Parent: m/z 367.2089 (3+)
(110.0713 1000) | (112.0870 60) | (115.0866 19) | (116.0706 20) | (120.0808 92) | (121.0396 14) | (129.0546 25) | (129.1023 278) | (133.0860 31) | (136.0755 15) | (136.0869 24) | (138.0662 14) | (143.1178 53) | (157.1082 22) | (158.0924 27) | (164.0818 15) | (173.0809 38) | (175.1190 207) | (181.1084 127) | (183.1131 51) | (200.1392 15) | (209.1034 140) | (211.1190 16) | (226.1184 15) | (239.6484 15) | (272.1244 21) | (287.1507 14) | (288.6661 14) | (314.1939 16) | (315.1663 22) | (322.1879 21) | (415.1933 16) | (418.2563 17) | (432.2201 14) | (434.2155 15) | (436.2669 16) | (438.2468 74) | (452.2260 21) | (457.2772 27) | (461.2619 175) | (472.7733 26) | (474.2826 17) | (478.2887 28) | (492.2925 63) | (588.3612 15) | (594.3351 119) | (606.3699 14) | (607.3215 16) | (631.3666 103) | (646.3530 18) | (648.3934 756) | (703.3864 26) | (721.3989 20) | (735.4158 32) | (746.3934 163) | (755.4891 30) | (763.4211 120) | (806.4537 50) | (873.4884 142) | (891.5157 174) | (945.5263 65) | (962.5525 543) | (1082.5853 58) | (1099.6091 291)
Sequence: HAKDGIFRR - 0.99
Mods: none
Formula: C48H78N18O12
Monoisotopic mass: 1098.6047 Da
Precursor mass error: +0.2 ppm
Share of listed intensity explained: 74%
Backbone bonds with an ion: 6 of 8
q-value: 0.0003
Protein match: Thioredoxin-related transmembrane protein 4 (TMX4, Q9H1E5)
Neutral mass: 1098.605 Da
Assigned peaks: {"175.1190": "y1", "478.2887": "y3", "239.6484": "y3++", "648.3934": "y5", "763.4211": "y6", "891.5157": "y7", "962.5525": "y8", "209.1034": "b2", "452.2260": "b4", "157.1082": "y1-H2O", "158.0924": "y1-NH3", "314.1939": "y2-NH3", "461.2619": "y3-NH3", "631.3666": "y5-NH3", "746.3934": "y6-NH3", "945.5263": "y8-NH3", "472.7733": "y8-H2O++", "434.2155": "b4-H2O", "181.1084": "a2", "1099.6091": "precursor", "200.1392": "internal AK", "315.1663": "internal AKD", "474.2826": "internal GIFR", "110.0713": "immonium H", "112.0870": "immonium R-NH3", "120.0808": "immonium F"}

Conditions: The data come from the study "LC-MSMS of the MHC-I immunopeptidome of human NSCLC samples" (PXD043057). The sample was prepared from Homo sapiens. Sample conditions: material: lung tumor tissue; clinical group: non-small cell lung carcinoma; extract: MHC class I immunoprecipitation (W6/32), eluted peptides. Take into account that no protease digestion was applied to these peptides. MS used: orbitrap.